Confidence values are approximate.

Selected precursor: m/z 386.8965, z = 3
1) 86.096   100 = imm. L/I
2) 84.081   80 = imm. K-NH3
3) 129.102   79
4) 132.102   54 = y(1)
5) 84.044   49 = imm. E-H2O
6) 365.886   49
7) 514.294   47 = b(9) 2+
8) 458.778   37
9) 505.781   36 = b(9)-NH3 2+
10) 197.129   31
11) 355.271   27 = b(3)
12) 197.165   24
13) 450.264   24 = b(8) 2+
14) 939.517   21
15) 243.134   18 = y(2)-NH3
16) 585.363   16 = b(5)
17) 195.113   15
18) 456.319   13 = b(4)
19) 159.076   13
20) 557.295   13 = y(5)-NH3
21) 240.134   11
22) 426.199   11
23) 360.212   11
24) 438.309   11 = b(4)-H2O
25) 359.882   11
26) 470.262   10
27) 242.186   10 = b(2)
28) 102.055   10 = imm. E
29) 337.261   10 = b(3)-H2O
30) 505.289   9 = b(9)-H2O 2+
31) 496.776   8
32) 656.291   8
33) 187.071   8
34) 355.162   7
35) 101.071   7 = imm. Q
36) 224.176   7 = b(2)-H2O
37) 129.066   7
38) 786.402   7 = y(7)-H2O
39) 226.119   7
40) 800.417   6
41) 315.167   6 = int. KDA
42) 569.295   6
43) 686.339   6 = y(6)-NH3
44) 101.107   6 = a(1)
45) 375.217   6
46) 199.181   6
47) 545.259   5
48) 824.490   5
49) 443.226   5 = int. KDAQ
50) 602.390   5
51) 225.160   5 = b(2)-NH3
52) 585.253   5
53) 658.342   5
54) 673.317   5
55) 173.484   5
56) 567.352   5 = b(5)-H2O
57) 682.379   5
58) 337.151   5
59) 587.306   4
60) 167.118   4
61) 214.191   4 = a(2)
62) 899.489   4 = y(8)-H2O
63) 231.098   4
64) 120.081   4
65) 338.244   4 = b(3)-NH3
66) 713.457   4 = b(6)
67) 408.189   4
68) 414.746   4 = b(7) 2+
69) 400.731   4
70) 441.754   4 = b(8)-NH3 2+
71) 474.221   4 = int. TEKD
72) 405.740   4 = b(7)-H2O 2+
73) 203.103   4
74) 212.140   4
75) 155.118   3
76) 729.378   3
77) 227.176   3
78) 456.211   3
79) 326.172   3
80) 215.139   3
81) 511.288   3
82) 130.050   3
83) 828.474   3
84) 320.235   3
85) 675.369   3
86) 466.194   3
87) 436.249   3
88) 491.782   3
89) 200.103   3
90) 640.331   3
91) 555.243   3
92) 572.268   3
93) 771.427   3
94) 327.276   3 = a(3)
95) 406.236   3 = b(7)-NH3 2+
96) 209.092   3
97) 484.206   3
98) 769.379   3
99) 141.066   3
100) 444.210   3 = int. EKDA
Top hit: KLLTEKDAQI
ID confidence: almost certain
Modifications: none; Molecular formula: C51H91N13O17; Monoisotopic mass: 1157.6656 Da; Mass error: +1.8 ppm; Explained intensity: 53%; Source protein: Nuclear mitotic apparatus protein 1 (NUMA1, Q14980); Protein's organism: Homo sapiens; Neutral mass: 1157.668 Da

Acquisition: Species of origin: Homo sapiens. Sample conditions: run type: fraction series; strain: SK-N-MC expressing HLA-A*02:01; material: cells; health: Ewing sarcoma; treatment: interferon gamma; dose: 100 IU/mL; time: 24 h; extract: HLA class I peptides (bb7.2 immunoprecipitation); fraction: 5. A protease was not used on the sample before the peptides were measured. Acquired on Orbitrap Fusion with HCD.